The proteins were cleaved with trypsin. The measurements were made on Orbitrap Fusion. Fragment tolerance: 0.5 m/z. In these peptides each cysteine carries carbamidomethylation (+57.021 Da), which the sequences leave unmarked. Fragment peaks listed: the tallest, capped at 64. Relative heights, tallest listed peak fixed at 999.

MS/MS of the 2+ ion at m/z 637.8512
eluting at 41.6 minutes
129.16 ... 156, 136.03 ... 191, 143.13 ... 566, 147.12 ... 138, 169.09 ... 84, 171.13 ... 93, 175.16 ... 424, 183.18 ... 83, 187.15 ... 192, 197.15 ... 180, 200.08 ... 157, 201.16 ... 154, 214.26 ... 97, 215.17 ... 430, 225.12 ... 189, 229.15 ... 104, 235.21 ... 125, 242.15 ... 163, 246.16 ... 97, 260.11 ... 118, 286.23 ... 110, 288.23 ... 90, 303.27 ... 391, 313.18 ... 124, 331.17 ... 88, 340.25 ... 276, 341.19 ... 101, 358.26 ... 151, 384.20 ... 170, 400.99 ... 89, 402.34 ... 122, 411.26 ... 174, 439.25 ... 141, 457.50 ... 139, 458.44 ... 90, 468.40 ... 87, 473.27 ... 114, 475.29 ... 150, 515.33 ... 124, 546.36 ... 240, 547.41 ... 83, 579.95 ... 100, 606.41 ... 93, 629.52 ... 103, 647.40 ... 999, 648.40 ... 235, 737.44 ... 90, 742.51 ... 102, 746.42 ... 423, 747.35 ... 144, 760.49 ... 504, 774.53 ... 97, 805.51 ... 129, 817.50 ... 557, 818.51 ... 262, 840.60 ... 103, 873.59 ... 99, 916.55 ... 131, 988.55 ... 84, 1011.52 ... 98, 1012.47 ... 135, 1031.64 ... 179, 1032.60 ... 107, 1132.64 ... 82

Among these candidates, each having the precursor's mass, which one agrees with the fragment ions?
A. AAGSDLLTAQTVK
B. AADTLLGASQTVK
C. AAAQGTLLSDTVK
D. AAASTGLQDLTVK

A, sequence AAGSDLLTAQTVK.

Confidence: confident, 99%
Fragment assignments:
y1 147.12
y2 246.16
y4 475.29
y5 546.36
y6 647.40
y7 760.49
y8 873.59
y9 988.55
y11 1132.64
b2 143.13
b3 200.08
b6 515.33
y1-H2O 129.16
y2-NH3 229.15
y7-H2O 742.51
b5-H2O 384.20
b11-H2O 1011.52
b11-NH3 1012.47
y5 isotope 547.41
y6 isotope 648.40